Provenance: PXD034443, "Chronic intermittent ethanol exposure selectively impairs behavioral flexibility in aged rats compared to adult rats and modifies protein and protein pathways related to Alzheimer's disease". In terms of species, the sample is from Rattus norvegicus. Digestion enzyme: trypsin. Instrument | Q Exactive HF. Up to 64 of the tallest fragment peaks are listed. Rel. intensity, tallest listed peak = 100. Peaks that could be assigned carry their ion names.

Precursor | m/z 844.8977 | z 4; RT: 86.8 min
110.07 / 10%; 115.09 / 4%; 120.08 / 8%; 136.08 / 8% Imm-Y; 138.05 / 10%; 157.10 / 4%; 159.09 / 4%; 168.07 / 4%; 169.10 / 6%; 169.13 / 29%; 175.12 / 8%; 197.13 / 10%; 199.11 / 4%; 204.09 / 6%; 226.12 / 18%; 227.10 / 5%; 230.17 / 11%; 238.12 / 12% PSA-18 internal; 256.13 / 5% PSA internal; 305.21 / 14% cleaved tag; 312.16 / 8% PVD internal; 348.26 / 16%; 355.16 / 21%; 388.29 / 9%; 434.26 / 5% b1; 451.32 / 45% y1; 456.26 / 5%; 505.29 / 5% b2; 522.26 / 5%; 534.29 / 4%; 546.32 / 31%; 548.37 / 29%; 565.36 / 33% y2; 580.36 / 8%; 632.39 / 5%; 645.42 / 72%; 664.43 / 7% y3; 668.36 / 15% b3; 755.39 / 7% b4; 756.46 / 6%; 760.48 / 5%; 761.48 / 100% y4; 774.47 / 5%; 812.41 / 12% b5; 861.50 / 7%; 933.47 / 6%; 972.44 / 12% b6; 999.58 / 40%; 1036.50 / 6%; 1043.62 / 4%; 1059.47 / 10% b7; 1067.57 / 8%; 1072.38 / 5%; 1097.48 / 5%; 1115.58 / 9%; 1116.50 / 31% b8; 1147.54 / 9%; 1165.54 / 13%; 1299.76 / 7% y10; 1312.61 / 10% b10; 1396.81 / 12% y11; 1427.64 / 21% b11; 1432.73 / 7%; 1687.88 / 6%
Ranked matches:
  (+304.21)-EAYSGC(+57.02)SGPVDPEC(+57.02)S(+79.97)PPPSASVPVNK(+304.21), probability 0.98
Modifications: a TMTpro tag on the N-terminus, carbamidomethylation on C6, carbamidomethylation on C14, phosphorylation on S15 and a TMTpro tag on K26 | Formula: C129[13C]14H225N32[15N]4O51PS2 | Backbone bonds with an ion: 16 of 25 | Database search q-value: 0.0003 | Neutral mass: 3375.562 Da | Residues the ladder does not order: P9-V10, P12-S15, P17-V22